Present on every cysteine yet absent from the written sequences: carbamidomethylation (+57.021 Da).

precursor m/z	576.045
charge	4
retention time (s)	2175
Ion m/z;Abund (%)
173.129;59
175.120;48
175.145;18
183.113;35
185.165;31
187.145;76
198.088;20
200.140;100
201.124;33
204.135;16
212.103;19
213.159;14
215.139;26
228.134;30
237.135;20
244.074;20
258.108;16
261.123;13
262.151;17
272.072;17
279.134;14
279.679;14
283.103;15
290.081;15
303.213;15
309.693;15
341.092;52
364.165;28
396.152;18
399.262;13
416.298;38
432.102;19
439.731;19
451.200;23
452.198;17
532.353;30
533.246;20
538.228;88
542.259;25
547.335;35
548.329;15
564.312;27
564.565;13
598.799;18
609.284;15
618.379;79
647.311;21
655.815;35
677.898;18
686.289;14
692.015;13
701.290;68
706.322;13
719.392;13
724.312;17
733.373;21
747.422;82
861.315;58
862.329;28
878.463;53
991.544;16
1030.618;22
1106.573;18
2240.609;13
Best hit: NLFNHGKQNAADIMEAMLKR (near certain, 99%)
PTMs: none
Monoisotopic mass: 2300.1518 Da
Bond coverage: 10 of 19
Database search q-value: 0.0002
Protein: A-kinase anchor protein 4 (AKAP4, A0A8U0MUB6)
Residues: 401-420
Neutral mass: 2300.151 Da
Residues the ladder does not order: N1-L2, F3-A11
Assigned peaks: 175.120 [y1], 200.140 [a2], 228.134 [b2], 258.108 [internal AAD], 303.213 [y2], 309.693 [y5(2+)], 416.298 [y3], 439.731 [y7(2+)], 547.335 [y4], 609.284 [b5-NH3], 618.379 [y5], 647.311 [b12-NH3(2+)], 655.815 [b12(2+)], 692.015 [y18(3+)], 747.422 [y6], 878.463 [y7], 991.544 [y8], 1106.573 [y9]

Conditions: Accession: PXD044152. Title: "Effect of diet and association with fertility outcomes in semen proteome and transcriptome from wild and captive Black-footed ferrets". The biological source of the sample is Mustela nigripes. The digesting enzyme was trypsin.